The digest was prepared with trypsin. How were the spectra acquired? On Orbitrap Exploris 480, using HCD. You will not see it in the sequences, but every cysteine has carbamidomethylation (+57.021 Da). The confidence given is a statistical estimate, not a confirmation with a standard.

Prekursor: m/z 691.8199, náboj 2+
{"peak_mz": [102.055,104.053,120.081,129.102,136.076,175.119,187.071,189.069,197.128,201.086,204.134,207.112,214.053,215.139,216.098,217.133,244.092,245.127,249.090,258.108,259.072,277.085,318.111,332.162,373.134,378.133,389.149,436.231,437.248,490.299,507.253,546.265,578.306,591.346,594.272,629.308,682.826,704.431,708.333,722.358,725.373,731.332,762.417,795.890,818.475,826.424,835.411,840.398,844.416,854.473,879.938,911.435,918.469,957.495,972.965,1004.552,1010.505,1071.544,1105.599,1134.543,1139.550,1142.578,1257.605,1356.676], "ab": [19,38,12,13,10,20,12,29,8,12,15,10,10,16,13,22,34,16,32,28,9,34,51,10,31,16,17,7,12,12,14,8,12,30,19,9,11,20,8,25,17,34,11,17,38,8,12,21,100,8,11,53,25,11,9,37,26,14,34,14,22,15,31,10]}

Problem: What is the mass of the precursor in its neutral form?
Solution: The neutral mass is 1381.625 Da, from (m/z − 1.00728) × 2.

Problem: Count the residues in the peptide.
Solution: Length: 13 residues.

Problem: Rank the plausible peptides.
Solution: NEEVADFAAGFGR [very strong, 99%]

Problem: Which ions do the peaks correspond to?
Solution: 102.055 immonium E, 120.081 immonium F, 175.119 y1, 216.098 a2, 244.092 b2, 373.134 b3, 436.231 y4, 578.306 y6, 725.373 y7, 840.398 y8, 911.435 y9, 1010.505 y10, 1139.550 y11

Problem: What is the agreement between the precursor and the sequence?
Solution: The calculated m/z comes out at 691.8204, for an error of -0.7 ppm.

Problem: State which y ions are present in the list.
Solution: y1, y4, y6, y7, y8, y9, y10 and y11.

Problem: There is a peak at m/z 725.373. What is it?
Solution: m/z 725.373 is identified as y7, representing the last 7 residues (FAAGFGR), charge 1+.

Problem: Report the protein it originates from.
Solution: 5' DNA nuclease (GR257_04375, A0A7K3VAG4, Rhizobium leguminosarum), residues 11 to 23; it is shared, with other genes numbering 2.